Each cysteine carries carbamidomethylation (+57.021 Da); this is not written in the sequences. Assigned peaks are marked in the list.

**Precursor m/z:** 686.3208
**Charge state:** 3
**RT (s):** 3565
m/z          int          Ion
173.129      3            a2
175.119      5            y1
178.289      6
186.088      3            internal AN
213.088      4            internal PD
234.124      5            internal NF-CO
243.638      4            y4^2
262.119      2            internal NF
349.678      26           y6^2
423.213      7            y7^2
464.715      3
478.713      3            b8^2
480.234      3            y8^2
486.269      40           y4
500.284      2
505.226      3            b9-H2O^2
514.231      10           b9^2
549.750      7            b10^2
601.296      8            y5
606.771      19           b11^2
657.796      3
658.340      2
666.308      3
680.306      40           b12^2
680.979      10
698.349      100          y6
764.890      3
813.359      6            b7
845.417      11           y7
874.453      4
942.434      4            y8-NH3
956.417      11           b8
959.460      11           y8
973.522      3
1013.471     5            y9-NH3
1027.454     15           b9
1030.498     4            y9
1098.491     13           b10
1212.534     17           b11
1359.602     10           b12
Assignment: TVTHMQDE[Methyl]AANFPDPVDR - favoured
Observed mass: 2055.941 Da

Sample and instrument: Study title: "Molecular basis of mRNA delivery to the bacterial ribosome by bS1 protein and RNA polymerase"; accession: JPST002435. The material is from Escherichia coli. Sample conditions: fraction: peptide SEC fraction 10. The peptides result from digestion with trypsin. Instrument and fragmentation method: Orbitrap Fusion Lumos, HCD.